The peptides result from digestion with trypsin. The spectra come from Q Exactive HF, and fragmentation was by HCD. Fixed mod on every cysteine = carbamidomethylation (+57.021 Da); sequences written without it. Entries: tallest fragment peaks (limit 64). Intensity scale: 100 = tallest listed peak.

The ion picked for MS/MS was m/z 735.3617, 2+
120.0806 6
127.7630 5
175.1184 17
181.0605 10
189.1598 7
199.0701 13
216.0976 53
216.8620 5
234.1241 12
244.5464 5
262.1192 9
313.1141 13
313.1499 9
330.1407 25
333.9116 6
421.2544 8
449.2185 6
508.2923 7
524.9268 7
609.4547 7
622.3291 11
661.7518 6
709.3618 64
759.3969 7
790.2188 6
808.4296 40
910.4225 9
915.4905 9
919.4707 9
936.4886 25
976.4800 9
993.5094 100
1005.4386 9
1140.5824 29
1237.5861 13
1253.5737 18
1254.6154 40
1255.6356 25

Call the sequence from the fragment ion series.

The precursor appears at m/z 735.3617 with charge 2+; its neutral mass is 1468.709 Da.

The y ladder begins at 19.018 (water plus a proton) and is read from the C-terminus:
y1 175.1184: +156.1006 = R
y3 421.2544: +246.1360 = tentatively F + V, order unknown
y4 508.2923: +87.0379 = S
y5 622.3291: +114.0368 = N
y6 709.3618: +87.0327 = S
y7 808.4296: +99.0678 = V
y8 936.4886: +128.0590 = Q
y9 993.5094: +57.0208 = G
y10 1140.5824: +147.0730 = F
y11 1254.6154: +114.0330 = N
From the last y ion to the whole peptide (MH+): 215.10 = tentatively N + T, or Q + S, order unknown

Take a proton (1.007) as the start and read the b series from the N-terminus:
b2 216.0976: +215.0903 = tentatively N + T, or Q + S, order unknown
b3 330.1407: +114.0431 = N

These steps get as far as [215.0903 Da]NFGQVSNS[246.1360 Da]R, leaving the gaps open.

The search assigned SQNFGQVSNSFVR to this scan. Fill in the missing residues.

SQ accounts for the 215.0903 gap (calc. 215.091).
FV accounts for the 246.1360 gap (calc. 246.137).
Whole peptide: calculated 1468.706 Da, measured 1468.709.

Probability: 99%
Peak labels: 120.0806 immonium F, 175.1184 y1, 199.0701 b2-NH3, 216.0976 b2, 234.1241 int(NF-CO), 262.1192 int(NF), 313.1141 b3-NH3, 330.1407 b3, 421.2544 y3, 508.2923 y4, 622.3291 y5, 709.3618 y6, 808.4296 y7, 936.4886 y8, 976.4800 y9-NH3, 993.5094 y9, 1140.5824 y10, 1237.5861 y11-NH3, 1254.6154 y11